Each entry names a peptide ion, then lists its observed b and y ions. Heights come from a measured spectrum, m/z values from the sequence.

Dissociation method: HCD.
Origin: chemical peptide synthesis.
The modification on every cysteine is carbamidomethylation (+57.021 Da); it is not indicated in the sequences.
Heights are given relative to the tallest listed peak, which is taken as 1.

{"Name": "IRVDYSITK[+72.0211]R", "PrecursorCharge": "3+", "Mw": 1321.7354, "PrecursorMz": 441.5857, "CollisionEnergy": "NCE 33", "MZ": [476.28,484.29,175.12,734.38,589.37,647.35,375.24,676.40,270.19,238.65,367.70,242.65,847.47,369.26,605.33,295.19], "intensity": [1.00,0.59,0.32,0.31,0.26,0.22,0.16,0.11,0.05,0.03,0.02,0.02,0.02,0.02,0.01,0.01], "label": ["y3","b4","y1","b6","y4","b5","y2","y5","b2","y3++","b6++","b4++","b7","b3","y9++","y4++"]}

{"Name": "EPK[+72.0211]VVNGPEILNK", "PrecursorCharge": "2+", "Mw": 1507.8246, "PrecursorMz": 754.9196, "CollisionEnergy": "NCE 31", "MZ": [983.55,884.48,261.16,770.44,374.24,1082.62,147.11,427.22,713.42,487.32,1282.74,227.10,568.30,690.40,526.29,357.21,1022.52,641.87,511.76,681.87,616.37,893.47,796.42,492.28,1379.79], "intensity": [1.00,0.87,0.58,0.55,0.45,0.40,0.27,0.27,0.19,0.16,0.08,0.06,0.06,0.06,0.05,0.04,0.03,0.03,0.03,0.03,0.02,0.02,0.01,0.01,0.01], "label": ["y9","y8","y2","y7","y3","y10","y1","b3","y6","y4","y11","b2","b10++","y12++","b4","y6++","b9","y11++","b9++","b12++","y5","b8","b7","y9++","y12"]}

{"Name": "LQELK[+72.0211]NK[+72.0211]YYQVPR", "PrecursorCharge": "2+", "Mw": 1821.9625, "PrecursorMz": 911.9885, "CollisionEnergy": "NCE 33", "MZ": [1139.58,272.17,242.15,371.19,1339.70,825.43,662.36,1581.83,1025.54,1452.78,371.24,499.30,175.12,484.28,998.55,684.39,1161.61,798.44,670.35], "intensity": [1.00,0.97,0.67,0.62,0.61,0.60,0.46,0.46,0.35,0.30,0.27,0.26,0.20,0.08,0.06,0.04,0.04,0.04,0.02], "label": ["y8","y2","b2","b3","y9","y6","y5","y11","y7","y10","y3","y4","y1","b4","b7","b5","b8","b6","y9++"]}

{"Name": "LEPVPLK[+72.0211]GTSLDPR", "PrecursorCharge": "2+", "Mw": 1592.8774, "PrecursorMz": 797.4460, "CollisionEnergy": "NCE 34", "MZ": [272.17,1155.64,243.13,745.38,578.32,175.12,1351.76,340.19,945.50,1058.58,688.36,439.26,1254.71,587.31,676.38,387.20,710.39], "intensity": [1.00,0.37,0.13,0.09,0.09,0.08,0.07,0.06,0.05,0.02,0.02,0.02,0.01,0.01,0.01,0.01,0.01], "label": ["y2","y10","b2","y7","y10++","y1","y12","b3","y8","y9","y6","b4","y11","y5","y12++","y3","b13++"]}

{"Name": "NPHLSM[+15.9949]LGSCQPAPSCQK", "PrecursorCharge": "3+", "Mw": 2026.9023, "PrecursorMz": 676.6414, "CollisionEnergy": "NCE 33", "MZ": [696.31,809.40,866.42,433.71,953.45,349.16,477.23,147.11,405.20,462.25,348.66,549.28,212.10,275.17], "intensity": [1.00,0.89,0.85,0.78,0.69,0.44,0.38,0.37,0.34,0.29,0.25,0.24,0.16,0.16], "label": ["b6","b7","b8","b8++","b9","b3","b9++","y1","b7++","b4","b6++","b5","b2","y2"]}

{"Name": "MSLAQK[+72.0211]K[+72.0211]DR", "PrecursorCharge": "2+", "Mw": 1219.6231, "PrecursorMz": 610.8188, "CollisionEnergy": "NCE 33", "MZ": [889.47,818.44,690.38,1089.59,1002.56,490.26,219.08,175.12,332.16,290.15,445.24,409.72,501.78,403.20,531.26,731.38,545.30,345.69], "intensity": [1.00,0.61,0.45,0.34,0.32,0.26,0.23,0.18,0.14,0.10,0.08,0.06,0.06,0.05,0.02,0.01,0.01,0.01], "label": ["y6","y5","y4","y8","y7","y3","b2","y1","b3","y2","y6++","y5++","y7++","b4","b5","b6","y8++","y4++"]}

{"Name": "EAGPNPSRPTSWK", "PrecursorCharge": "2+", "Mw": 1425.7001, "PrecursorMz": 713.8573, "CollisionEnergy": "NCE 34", "MZ": [958.51,613.82,147.11,585.31,1226.63,479.76,333.19,618.32,1094.52,1072.55,809.39,1169.61,861.46,469.20,774.43,201.09,640.80,258.11], "intensity": [1.00,0.66,0.63,0.58,0.22,0.22,0.21,0.20,0.20,0.17,0.17,0.12,0.11,0.11,0.09,0.07,0.06,0.05], "label": ["y8","y11++","y1","y10++","y11","y8++","y2","y5","b11","y9","b8","y10","y7","b5","y6","b2","b12++","b3"]}

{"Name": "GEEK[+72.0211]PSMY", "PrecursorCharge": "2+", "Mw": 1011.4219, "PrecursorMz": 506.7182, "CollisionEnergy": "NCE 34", "MZ": [182.08,516.23,497.21,187.07,313.12,700.31,316.11,831.36,400.15], "intensity": [1.00,0.32,0.29,0.28,0.23,0.12,0.12,0.10,0.05], "label": ["y1","b4","y4","b2","y2","b6","b3","b7","y3"]}

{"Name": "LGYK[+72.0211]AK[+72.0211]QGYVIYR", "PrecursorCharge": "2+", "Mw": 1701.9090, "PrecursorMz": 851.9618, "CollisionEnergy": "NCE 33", "MZ": [1169.63,898.48,1098.59,770.42,175.12,451.27,338.18,550.33,1369.75,171.11,713.40,534.29,605.33,1153.59,685.38], "intensity": [1.00,0.66,0.62,0.59,0.58,0.24,0.22,0.17,0.16,0.11,0.09,0.07,0.07,0.07,0.06], "label": ["y9","y7","y8","y6","y1","y3","y2","y4","y10","b2","y5","b4","b5","b9","y10++"]}

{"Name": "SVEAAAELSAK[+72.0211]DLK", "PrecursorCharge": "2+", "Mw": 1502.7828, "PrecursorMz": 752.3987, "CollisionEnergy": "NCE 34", "MZ": [1046.57,187.11,316.15,733.41,846.49,975.54,1117.61,1188.65,387.19,646.38,575.34,1317.69,375.22,260.20,147.11,458.22,529.26,858.42,929.46,658.30,771.39], "intensity": [1.00,0.89,0.84,0.83,0.74,0.69,0.66,0.51,0.47,0.36,0.33,0.29,0.24,0.21,0.18,0.16,0.06,0.05,0.05,0.05,0.03], "label": ["y9","b2","b3","y6","y7","y8","y10","y11","b4","y5","y4","y12","y3","y2","y1","b5","b6","b9","b10","b7","b8"]}

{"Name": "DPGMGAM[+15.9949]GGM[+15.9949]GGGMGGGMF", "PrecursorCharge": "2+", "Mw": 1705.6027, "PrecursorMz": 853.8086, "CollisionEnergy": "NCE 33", "MZ": [1108.39,166.09,270.11,529.21,676.24,297.13,213.09,401.15,458.17,790.29,937.32,994.34,770.30], "intensity": [1.00,0.86,0.81,0.66,0.57,0.48,0.37,0.30,0.27,0.26,0.20,0.18,0.16], "label": ["b13","y1","b3","b6","b7","y2","b2","b4","b5","b9","b10","b11","y9"]}

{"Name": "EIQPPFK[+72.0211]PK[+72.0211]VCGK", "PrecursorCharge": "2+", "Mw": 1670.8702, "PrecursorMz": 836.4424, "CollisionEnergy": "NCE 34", "MZ": [147.11,734.88,204.13,243.13,371.19], "intensity": [1.00,0.86,0.86,0.78,0.70], "label": ["y1","b11++","y2","b2","b3"]}